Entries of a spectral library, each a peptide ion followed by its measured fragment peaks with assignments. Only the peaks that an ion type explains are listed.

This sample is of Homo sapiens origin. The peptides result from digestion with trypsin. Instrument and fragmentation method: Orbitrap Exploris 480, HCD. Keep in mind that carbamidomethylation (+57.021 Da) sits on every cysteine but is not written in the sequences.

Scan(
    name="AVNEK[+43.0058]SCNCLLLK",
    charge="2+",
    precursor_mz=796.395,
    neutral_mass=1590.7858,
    MZ=[129.102, 130.086, 143.117, 147.112, 171.112, 216.097, 226.081, 244.092, 260.195, 285.154, 373.280, 397.174, 414.196, 415.193, 486.363, 581.285, 585.296, 646.395, 702.830, 711.346, 760.439, 920.464, 1007.496, 1161.571, 1178.602, 1290.608, 1307.641, 1404.661, 1421.682],
    abundance=[10, 8, 26, 24, 17, 6, 6, 21, 28, 18, 17, 4, 13, 9, 8, 3, 4, 8, 8, 7, 13, 28, 100, 17, 18, 8, 9, 9, 8],
    ann=["y1-18", "y1-17", "a2", "y1", "b2", "NE-28 internal", "NE-18 internal", "NE internal", "y2", "b3", "y3", "b4-17", "b4", "NEK[+43.0058] internal", "y4", "y9-17(2+)", "b5", "y5", "y11-17(2+)", "y11(2+)", "y6", "y7", "y8", "y9-17", "y9", "y10-17", "y10", "y11-17", "y11"]
)
Confidence in the match: probable, 90%

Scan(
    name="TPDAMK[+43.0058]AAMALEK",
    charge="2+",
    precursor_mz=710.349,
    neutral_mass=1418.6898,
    MZ=[129.102, 147.112, 171.112, 276.155, 314.131, 385.168, 389.241, 460.272, 591.312, 659.827, 662.353, 701.844, 733.391, 887.460, 904.498, 1035.515, 1221.607],
    abundance=[56, 83, 34, 26, 47, 60, 28, 44, 35, 36, 47, 52, 100, 35, 38, 43, 29],
    ann=["y1-18", "y1", "a2", "y2", "b3", "b4", "y3", "y4", "y5", "y12(2+)", "y6", "precursor-17(2+)", "y7", "y8-17", "y8", "y9", "y11"]
)
Confidence in the match: probable, 90%

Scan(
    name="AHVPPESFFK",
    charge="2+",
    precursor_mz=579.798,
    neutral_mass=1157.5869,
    MZ=[110.071, 120.080, 129.102, 130.085, 147.112, 181.108, 199.106, 209.102, 227.102, 237.134, 290.159, 294.180, 308.170, 426.218, 528.276, 639.309, 705.321, 754.377, 833.414, 851.425, 932.490, 950.494],
    abundance=[3, 7, 9, 6, 16, 6, 2, 77, 4, 3, 4, 2, 46, 3, 4, 2, 4, 8, 6, 100, 2, 20],
    ann=["imm. H", "imm. F", "y1-18", "y1-17", "y1", "a2", "PE-28 internal", "b2", "PE internal", "HV internal", "b3-18", "y2", "b3", "y7(2+)", "y4", "y5-18", "PPESFF internal", "y6", "y7-18", "y7", "y8-18", "y8"]
)
Confidence in the match: confident, 99%

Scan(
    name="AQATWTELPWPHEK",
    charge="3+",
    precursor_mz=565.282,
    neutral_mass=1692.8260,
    MZ=[129.102, 130.086, 147.113, 159.090, 172.107, 183.076, 200.102, 397.203, 413.213, 492.259, 510.265, 696.338, 793.396, 906.482, 1136.575],
    abundance=[39, 13, 26, 32, 8, 21, 52, 49, 20, 10, 91, 12, 100, 15, 29],
    ann=["y1-18", "y1-17", "y1", "imm. W", "a2", "b2-17", "b2", "y6(2+)", "y3", "y4-18", "y4", "y5", "y6", "y7", "y9"]
)
Confidence in the match: confident, 99%